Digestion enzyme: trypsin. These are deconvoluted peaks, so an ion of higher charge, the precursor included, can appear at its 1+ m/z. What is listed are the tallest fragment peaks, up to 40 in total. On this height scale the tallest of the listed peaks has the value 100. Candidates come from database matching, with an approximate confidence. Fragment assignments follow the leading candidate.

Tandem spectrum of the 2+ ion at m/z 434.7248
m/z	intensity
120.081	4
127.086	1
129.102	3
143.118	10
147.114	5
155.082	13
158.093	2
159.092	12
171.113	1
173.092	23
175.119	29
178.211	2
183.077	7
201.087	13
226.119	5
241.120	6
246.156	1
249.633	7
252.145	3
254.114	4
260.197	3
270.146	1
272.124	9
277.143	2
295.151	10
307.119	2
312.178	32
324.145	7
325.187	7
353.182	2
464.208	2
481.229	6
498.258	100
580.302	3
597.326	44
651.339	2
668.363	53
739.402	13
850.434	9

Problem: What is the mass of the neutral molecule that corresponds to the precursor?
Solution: Multiplying (m/z − 1.00728) by 2 gives a neutral mass of 867.435 Da.

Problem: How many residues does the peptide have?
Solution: Residue count: 7.

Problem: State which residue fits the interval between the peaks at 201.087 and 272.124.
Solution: Measured gap 71.037 versus residue mass 71.037: a match to alanine (A).

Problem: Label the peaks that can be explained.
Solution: y1+ +R (175.119); y2+ +H (312.178); y3+ +W (498.258); y4+ +V (597.326); y5+ +A (668.363); y6+ +A (739.402); b2+ +EA (201.087); b3+ +A (272.124); y1-NH3+ (158.093); y2-NH3+ (295.151); y3-NH3+ (481.229); y4-NH3+ (580.302); y5-NH3+ (651.339); b2-H2O+ (183.077); b3-H2O+ (254.114); b4-H2O+ (353.182); a2+ (173.092); internal AV-CO (143.118); internal AV (171.113); internal WH (324.145); immonium W (159.092)

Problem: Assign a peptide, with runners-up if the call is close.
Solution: EAAVWHR
Match probability: 99%
Close rivals: n/a